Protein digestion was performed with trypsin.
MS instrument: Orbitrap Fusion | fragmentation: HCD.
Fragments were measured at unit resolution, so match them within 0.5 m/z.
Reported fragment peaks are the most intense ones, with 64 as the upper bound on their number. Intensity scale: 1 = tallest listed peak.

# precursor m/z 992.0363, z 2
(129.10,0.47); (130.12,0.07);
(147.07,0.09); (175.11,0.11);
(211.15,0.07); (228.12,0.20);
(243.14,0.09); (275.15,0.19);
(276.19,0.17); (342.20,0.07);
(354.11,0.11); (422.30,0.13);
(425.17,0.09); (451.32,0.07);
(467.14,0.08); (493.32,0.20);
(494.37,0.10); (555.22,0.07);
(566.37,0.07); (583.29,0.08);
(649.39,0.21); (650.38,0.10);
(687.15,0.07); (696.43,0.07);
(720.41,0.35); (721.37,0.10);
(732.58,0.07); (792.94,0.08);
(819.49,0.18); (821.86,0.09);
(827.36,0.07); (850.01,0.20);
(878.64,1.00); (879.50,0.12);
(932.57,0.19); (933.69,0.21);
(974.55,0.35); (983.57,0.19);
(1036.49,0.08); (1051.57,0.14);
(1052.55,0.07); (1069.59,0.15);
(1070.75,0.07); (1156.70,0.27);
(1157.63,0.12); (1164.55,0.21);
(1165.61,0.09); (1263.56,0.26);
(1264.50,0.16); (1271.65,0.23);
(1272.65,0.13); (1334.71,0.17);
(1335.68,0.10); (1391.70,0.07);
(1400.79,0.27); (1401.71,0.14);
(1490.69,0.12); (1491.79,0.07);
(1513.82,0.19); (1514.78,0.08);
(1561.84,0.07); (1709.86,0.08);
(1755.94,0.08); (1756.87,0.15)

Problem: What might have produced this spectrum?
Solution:
1. VQGGGALEDSHLVAGVAFKK - almost certain

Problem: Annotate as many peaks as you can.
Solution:
| m/z | ion |
|---|---|
| 129.10 | y1-H2O |
| 147.07 | y1 |
| 211.15 | b2-NH3 |
| 228.12 | b2 |
| 275.15 | y2 |
| 342.20 | b4 |
| 422.30 | y3 |
| 493.32 | y4 |
| 555.22 | a7 |
| 566.37 | b7-NH3 |
| 583.29 | b7 |
| 649.39 | y6 |
| 650.38 | y6+i |
| 696.43 | b15²⁺ |
| 720.41 | y7 |
| 721.37 | y7+i |
| 792.94 | y15²⁺ |
| 819.49 | y8 |
| 827.36 | b9 |
| 850.01 | y17²⁺ |
| 878.64 | y18²⁺ |
| 932.57 | y9 |
| 933.69 | y19-H2O²⁺ |
| 1051.57 | b11 |
| 1069.59 | y10 |
| 1070.75 | y10+i |
| 1156.70 | y11 |
| 1157.63 | y11+i |
| 1164.55 | b12 |
| 1165.61 | b12+i |
| 1263.56 | b13 |
| 1264.50 | b13+i |
| 1271.65 | y12 |
| 1272.65 | y12+i |
| 1334.71 | b14 |
| 1335.68 | b14+i |
| 1391.70 | b15 |
| 1400.79 | y13 |
| 1401.71 | y13+i |
| 1490.69 | b16 |
| 1491.79 | b16+i |
| 1513.82 | y14 |
| 1514.78 | y14+i |
| 1561.84 | b17 |
| 1755.94 | y18 |

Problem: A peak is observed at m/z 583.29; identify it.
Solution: The m/z 583.29 peak is b7, meaning the first 7 residues (VQGGGAL), charge 1+.

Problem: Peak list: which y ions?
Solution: y1, y2, y3, y4, y6, y7, y8, y9, y10, y11, y12, y13, y14, y15, y17 and y18.